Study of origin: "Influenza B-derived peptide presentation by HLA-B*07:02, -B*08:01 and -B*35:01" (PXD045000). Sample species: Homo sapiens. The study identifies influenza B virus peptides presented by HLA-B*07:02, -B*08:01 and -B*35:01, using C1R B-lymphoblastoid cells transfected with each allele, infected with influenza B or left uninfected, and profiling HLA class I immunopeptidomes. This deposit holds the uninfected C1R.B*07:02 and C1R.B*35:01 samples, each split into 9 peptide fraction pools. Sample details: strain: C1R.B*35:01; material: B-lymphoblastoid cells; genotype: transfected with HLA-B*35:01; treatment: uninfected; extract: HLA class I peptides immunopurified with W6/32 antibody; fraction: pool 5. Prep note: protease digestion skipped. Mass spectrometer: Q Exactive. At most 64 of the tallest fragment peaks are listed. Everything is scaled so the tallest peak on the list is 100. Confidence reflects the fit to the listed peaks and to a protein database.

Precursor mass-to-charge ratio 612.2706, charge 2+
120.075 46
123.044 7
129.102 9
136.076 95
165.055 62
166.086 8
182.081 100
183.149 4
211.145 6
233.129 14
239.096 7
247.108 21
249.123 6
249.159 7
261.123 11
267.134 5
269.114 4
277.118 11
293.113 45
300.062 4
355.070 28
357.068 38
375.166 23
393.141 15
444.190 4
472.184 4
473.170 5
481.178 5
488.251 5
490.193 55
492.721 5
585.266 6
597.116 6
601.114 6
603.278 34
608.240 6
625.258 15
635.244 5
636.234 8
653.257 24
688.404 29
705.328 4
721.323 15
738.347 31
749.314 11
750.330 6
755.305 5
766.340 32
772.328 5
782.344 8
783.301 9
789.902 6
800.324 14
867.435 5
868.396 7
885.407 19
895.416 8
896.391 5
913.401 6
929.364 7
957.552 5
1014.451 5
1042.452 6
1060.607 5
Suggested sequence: LPYNDYFEY
Confidence: confident, 99%
Formula: C60H74N10O18 | Bonds covered: 6 of 8 | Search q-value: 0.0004 | Precursor neutral mass: 1222.527 Da
Peak assignments:
120.075 46 unknown
123.044 7 unknown
129.102 9 unknown
136.076 95 Y immonium
165.055 62 unknown
166.086 8 unknown
182.081 100 y1
183.149 4 a2
211.145 6 b2
233.129 14 unknown
239.096 7 unknown
247.108 21 unknown
249.123 6 unknown
249.159 7 unknown
261.123 11 unknown
267.134 5 unknown
269.114 4 unknown
277.118 11 unknown
293.113 45 y2-H2O
300.062 4 unknown
355.070 28 unknown
357.068 38 unknown
375.166 23 PYN internal
393.141 15 YND internal
444.190 4 unknown
472.184 4 unknown
473.170 5 unknown
481.178 5 unknown
488.251 5 b4
490.193 55 PYND internal
492.721 5 unknown
585.266 6 b5-H2O
597.116 6 unknown
601.114 6 unknown
603.278 34 b5
608.240 6 unknown
625.258 15 unknown
635.244 5 unknown
636.234 8 unknown
653.257 24 PYNDY internal
688.404 29 unknown
705.328 4 unknown
721.323 15 unknown
738.347 31 a6
749.314 11 b6-NH3
750.330 6 unknown
755.305 5 unknown
766.340 32 b6
772.328 5 unknown
782.344 8 unknown
783.301 9 unknown
789.902 6 unknown
800.324 14 PYNDYF internal
867.435 5 unknown
868.396 7 unknown
885.407 19 unknown
895.416 8 unknown
896.391 5 b7-NH3
913.401 6 b7
929.364 7 unknown
957.552 5 unknown
1014.451 5 a8
1042.452 6 b8
1060.607 5 unknown